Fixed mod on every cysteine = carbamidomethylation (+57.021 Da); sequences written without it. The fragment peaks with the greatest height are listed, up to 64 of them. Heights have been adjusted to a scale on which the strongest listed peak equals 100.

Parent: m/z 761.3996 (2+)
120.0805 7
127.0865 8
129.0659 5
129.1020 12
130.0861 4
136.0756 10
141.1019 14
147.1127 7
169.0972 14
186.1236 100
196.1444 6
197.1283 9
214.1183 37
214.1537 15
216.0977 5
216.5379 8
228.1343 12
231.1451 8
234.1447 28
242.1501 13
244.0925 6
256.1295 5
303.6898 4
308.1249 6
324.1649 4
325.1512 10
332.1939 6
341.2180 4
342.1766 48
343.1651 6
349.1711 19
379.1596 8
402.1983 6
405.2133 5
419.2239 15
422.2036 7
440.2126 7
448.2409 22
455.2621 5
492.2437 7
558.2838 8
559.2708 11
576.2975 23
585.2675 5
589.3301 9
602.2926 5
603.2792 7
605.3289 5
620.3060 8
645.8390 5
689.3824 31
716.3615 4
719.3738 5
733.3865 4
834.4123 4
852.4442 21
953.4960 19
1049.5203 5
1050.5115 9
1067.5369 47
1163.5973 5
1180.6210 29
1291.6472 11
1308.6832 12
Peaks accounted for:
186.12,a2
342.18,b3
1067.54,y9
214.12,b2
689.38,y6
1180.62,y10
234.14,y2
576.30,y5
448.24,y4
852.44,y7
953.50,y8
349.17,y3
214.15,int QI-28
242.15,int QI
1308.68,y11
228.13,int VQ
129.10,y1-18
559.27,y5-17
1291.65,y11-17
325.15,b3-17
136.08,immonium Y
1050.51,y9-17
379.16,int NTY
558.28,y5-18
492.24,int INTY
147.11,y1
216.10,int NT
1163.60,y10-17
455.26,b4
645.84,y11-18^2
405.21,int YLQ
1049.52,y9-18
341.22,int VQI
130.09,y1-17
324.16,b3-18
ID: NVQINTYLQVDSK, 99%
Precursor error: +0.8 ppm
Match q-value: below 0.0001
Source protein: Cell division protein FtsX (ftsX, A0AAX1K357)
Residues: 57-69
Organism: Streptococcus mutans
Neutral mass: 1520.785 Da
Stretches of unproven order: N1-V2

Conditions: Sample species: Streptococcus mutans serotype C. Sample conditions: material: cytoplasmic membrane; medium: Terleckyj defined medium; genotype: wild type. Peptides were generated by digestion with trypsin. Instrument: Q Exactive HF.